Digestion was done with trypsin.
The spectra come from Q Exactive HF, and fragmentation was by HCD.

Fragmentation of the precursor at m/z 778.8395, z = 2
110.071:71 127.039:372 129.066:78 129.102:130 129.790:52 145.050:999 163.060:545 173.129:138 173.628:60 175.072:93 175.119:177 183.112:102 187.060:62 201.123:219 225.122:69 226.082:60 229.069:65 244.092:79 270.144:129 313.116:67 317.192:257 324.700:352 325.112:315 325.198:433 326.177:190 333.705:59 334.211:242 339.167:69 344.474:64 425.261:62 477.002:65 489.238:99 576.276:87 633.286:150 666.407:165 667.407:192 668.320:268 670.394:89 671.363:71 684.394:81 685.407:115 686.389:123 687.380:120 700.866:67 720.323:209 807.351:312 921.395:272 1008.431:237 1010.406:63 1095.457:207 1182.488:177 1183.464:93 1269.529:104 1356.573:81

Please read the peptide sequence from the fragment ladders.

Neutral mass 1555.664 Da (precursor m/z 778.8395, 2+).

Series: y; read from: C-terminus; start: water plus a proton (19.018):
y1 175.119: +156.101 = R
y3 317.192: +142.073 = a mass that would fit A + A
y5 489.238: +172.046 = a gap consistent with D + G
y6 576.276: +87.038 = S
y7 633.286: +57.010 = G
y8 720.323: +87.037 = S
y9 807.351: +87.028 = S
y10 921.395: +114.044 = N
y11 1008.431: +87.036 = S
y12 1095.457: +87.026 = S
y13 1182.488: +87.031 = S
y14 1269.529: +87.041 = S
y15 1356.573: +87.044 = S
The whole peptide (MH+) lies 200.10 above the last y ion, matching a gap consistent with A + E, or L/I + S, or T + V

Reading, N- to C-terminus: [200.10 Da]SSSSSNSSGS[172.046 Da][142.073 Da]R (unresolved stretches are given as masses).

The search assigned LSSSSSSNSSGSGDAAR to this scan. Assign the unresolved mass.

The gap of 200.10 is LS, calculated 200.116.
The gap of 172.046 is GD, calculated 172.048.
The gap of 142.073 is AA, calculated 142.074.
Peptide mass: 1555.671 Da (calculated).

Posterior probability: 0.90
What each peak is: {"173.129": "a2", "175.119": "y1", "183.112": "b2-H2O", "201.123": "b2", "244.092": "GDA internal", "270.144": "b3-H2O", "317.192": "y3", "489.238": "y5", "576.276": "y6", "633.286": "y7", "720.323": "y8", "807.351": "y9", "921.395": "y10", "1008.431": "y11", "1095.457": "y12", "1182.488": "y13", "1269.529": "y14", "1356.573": "y15"}